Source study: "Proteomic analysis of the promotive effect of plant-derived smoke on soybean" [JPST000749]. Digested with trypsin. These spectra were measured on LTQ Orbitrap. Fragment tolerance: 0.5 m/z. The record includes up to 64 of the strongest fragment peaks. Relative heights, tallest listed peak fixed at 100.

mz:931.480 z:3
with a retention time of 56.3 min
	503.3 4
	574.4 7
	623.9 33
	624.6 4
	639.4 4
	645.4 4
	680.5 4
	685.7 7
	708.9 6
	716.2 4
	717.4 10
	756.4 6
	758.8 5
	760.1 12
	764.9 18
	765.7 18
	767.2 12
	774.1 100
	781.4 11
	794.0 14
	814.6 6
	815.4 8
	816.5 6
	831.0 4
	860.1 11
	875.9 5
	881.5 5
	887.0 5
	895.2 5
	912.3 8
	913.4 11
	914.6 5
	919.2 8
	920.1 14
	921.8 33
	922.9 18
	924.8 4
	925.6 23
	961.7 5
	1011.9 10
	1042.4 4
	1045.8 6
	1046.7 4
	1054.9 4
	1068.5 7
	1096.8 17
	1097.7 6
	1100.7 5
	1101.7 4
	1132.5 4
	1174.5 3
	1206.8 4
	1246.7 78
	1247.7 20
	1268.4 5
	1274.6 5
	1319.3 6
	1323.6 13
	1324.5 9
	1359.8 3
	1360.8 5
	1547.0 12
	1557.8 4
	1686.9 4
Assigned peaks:
756.4  y(7)
1246.7  y(11)
623.9  y(11)++
1359.8  y(12)
680.5  y(12)++
794.0  y(14)++
887.0  y(15)++
717.4  b(14)++
1547.0  b(15)
774.1  b(15)++
961.7  b(18)++
1132.5  y(10)-NH3
765.7  b(15)-NH3++
925.6  precursor-H2O+++
1247.7  y(11) 13C
Interpretation: EGVPTAASHGLWLNIPDYDAPTQLVK, 0.80 or EGAPTAVSHGLWLNIPDYDAPTQLVK, 0.10
Neutral mass: 2791.418 Da